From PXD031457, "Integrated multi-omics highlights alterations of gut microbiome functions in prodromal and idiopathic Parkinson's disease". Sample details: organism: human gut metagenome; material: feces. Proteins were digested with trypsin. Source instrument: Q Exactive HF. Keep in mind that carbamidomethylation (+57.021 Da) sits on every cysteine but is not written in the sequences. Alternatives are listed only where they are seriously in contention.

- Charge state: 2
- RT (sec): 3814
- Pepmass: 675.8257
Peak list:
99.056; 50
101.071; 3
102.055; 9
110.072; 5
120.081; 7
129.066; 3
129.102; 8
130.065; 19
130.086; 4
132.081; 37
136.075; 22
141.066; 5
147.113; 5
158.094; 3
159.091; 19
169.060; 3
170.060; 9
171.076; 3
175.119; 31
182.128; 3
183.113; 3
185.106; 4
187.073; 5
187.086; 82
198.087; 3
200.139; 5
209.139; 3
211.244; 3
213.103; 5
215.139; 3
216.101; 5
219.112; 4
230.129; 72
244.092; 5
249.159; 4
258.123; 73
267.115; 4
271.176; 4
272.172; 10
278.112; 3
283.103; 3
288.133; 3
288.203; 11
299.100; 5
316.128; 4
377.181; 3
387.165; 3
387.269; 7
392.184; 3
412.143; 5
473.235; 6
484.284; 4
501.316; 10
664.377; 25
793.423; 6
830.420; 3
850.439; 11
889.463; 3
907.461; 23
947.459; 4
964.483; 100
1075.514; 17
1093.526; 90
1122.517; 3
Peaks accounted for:
175.119,y_1 +R
288.203,y_2 +I
387.269,y_3 +V
501.316,y_4 +N
664.377,y_5 +Y
793.423,y_6 +E
850.439,y_7 +G
907.461,y_8 +G
964.483,y_9 +G
1093.526,y_10 +E
258.123,b_2 +AW
387.165,b_3 +E
158.094,y_1-NH3
271.176,y_2-NH3
484.284,y_4-NH3
947.459,y_9-NH3
1075.514,y_10-H2O
230.129,a_2
169.060,int EG-H2O
187.073,int EG
244.092,int EGG
278.112,int YN
288.133,int WE-CO
316.128,int WE
377.181,int YNV
102.055,Imm-E
136.075,Imm-Y
159.091,Imm-W
Best hit: AWEGGGEYNVIR
Probability correct: 0.99
Calculated mass: 1349.6364 Da | Share of listed intensity explained: 63% | Backbone bonds with an ion: 10 of 11